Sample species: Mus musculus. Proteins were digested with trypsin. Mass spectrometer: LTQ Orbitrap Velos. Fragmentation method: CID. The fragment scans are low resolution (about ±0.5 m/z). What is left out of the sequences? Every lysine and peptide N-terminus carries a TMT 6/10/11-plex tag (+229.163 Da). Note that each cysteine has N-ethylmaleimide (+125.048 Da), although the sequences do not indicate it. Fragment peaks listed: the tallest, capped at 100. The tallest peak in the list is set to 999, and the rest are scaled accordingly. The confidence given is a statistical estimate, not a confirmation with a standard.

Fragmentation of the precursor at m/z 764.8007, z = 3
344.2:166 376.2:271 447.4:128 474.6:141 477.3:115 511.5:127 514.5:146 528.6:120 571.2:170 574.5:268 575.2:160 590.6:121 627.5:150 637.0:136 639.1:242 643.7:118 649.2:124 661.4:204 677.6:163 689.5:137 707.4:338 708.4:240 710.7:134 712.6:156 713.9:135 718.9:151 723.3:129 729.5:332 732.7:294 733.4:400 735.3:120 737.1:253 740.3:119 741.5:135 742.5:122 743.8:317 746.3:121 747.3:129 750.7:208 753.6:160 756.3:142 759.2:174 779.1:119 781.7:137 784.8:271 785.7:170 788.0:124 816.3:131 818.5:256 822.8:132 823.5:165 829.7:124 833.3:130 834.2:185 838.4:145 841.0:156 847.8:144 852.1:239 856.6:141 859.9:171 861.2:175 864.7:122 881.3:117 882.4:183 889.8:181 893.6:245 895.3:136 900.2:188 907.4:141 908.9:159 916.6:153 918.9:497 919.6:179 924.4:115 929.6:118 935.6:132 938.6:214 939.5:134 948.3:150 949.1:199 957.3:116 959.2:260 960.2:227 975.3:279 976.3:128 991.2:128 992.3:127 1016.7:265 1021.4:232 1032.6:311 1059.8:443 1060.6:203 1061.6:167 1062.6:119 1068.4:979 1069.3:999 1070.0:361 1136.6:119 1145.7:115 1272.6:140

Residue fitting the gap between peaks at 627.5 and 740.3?
Spacing 112.8 -> leucine or isoleucine (L/I), residue mass 113.1.

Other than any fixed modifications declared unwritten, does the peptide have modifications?
No modifications to list.

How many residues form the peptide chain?
14 residues.

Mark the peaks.
376.2 y1; 477.3 y2; 590.6 y3; 639.1 y7^2; 918.9 y12^2; 975.3 y13^2; 344.2 b1; 627.5 b4; 740.3 b5; 1016.7 b7; 1145.7 b8; 852.1 b11^2; 959.2 b13^2

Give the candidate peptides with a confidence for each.
NIGILFEEAEKLTK (0.99)

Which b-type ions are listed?
b1, b4, b5, b7, b8, b11 and b13.

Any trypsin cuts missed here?
1 skipped, after K11.

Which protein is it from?
Laminin subunit beta-1 (Lamb1, P02469), residues 1245 to 1258.